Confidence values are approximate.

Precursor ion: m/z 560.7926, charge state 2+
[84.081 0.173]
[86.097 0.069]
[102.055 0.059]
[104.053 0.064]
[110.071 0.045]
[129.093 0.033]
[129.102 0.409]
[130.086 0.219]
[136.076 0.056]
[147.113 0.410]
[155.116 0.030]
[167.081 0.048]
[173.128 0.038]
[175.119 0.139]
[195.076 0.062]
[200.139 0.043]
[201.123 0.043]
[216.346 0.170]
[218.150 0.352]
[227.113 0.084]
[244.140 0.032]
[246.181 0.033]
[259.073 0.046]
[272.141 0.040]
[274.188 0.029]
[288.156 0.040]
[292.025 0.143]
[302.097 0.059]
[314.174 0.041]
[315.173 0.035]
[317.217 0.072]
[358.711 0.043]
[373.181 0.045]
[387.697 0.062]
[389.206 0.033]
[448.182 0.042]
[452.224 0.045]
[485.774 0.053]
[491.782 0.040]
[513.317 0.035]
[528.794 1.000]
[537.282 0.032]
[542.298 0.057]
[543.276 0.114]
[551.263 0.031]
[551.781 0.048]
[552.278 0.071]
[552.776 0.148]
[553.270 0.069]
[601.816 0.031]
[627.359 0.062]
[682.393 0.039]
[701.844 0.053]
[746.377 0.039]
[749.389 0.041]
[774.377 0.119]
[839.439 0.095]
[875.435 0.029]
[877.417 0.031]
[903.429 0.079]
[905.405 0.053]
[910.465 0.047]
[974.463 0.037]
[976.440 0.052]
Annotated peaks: 84.081 -> imm K-NH3; 86.097 -> imm L/I; 102.055 -> imm E; 104.053 -> imm M; 129.102 -> y1-H2O; 130.086 -> y1-NH3; 147.113 -> y1; 200.139 -> y2-H2O; 201.123 -> y2-NH3; 218.150 -> y2; 227.113 -> b2-NH3; 244.140 -> b2; 387.697 -> b8++; 452.224 -> b9++; 513.317 -> b5; 528.794 -> prec-CH4SO++; 551.781 -> prec-H2O++; 552.278 -> prec-NH3++; 627.359 -> b7; 839.439 -> b9-CH4SO; 875.435 -> a9; 903.429 -> b9; 974.463 -> b10
Top candidate: SRVGLGGM(ox)EAK, 99%
Modifications: oxidation on M8
Bond coverage: 6 of 10
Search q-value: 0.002
From protein: Delta-1-pyrroline-5-carboxylate synthase (Aldh18a1, Q9Z110)
Residues whose order the peaks leave open: S1-R2, V3-L5

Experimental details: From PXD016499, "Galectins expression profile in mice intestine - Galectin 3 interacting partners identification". The sample was obtained from Mus musculus. The proteins underwent trypsin digestion. Frag. method: HCD.